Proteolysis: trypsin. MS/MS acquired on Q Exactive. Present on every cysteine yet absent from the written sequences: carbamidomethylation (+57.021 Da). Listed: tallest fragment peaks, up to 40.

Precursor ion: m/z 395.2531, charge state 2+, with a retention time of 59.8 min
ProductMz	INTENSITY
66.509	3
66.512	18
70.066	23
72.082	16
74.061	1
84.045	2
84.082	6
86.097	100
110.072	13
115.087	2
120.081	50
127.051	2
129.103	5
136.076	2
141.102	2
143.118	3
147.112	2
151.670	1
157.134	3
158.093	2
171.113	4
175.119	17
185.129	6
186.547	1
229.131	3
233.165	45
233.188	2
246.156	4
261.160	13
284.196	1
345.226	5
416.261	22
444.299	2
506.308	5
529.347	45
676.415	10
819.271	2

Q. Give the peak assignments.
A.
mz,ion
175.12,y1 +R
246.16,y2 +A
345.23,y3 +V
416.26,y4 +A
529.35,y5 +L
676.42,y6 +F
261.16,b2 +LF
158.09,y1-NH3
229.13,y2-NH3
233.17,a2
143.12,int(AV-CO)
157.13,int(LA-CO)
171.11,int(AV)
185.13,int(LA)
284.20,int(LAV)
72.08,immonium V
86.10,immonium L/I
120.08,immonium F

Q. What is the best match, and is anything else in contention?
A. LFLAVAR
Est. probability: 0.85
Could also be: IFLAVAR 0.15

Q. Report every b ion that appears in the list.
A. b2.